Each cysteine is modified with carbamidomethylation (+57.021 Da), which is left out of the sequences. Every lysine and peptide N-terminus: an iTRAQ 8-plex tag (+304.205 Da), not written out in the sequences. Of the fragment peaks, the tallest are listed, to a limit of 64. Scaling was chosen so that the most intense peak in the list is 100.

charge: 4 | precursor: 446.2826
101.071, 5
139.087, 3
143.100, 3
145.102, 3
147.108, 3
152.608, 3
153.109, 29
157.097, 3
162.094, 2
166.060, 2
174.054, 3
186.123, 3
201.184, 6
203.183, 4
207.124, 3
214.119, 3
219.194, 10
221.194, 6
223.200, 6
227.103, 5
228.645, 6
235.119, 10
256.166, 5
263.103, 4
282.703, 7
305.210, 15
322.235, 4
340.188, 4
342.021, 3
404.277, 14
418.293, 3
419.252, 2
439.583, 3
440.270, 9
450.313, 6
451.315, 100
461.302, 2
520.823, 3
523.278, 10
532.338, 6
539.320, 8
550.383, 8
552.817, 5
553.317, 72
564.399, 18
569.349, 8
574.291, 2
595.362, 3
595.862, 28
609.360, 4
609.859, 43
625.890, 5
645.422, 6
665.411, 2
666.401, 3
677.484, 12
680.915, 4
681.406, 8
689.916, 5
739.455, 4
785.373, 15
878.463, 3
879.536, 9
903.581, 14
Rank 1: VQLPHPEIIK
How sure: almost certain, 99%
Runners-up: none
Mods: only the fixed ones; Chemical formula: C69[13C]14H140N20[15N]2O20; Explained intensity: 63%; Bond coverage: 8 of 9; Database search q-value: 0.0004
Labelled peaks: immonium Q 101.071 | int(PH-CO) 207.124 | int(PE) 227.103 | int(PH) 235.119 | y2^2 282.703 | whole tag 305.210 | int(PEI) 340.188 | b1 404.277 | b5^2 440.270 | y1 451.315 | y6^2 520.823 | b2 532.338 | b7^2 553.317 | y2 564.399 | y7^2 569.349 | b8^2 609.859 | y8^2 625.890 | b3 645.422 | b9^2 666.401 | y3 677.484 | y9-H2O^2 680.915 | y9-NH3^2 681.406 | y9^2 689.916 | b5 879.536 | y5 903.581

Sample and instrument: The sample was taken from Phaeodactylum tricornutum. Conditions of this sample: material: cells. Enzymatic digestion was performed using trypsin. The peptides were measured on LTQ Orbitrap Velos.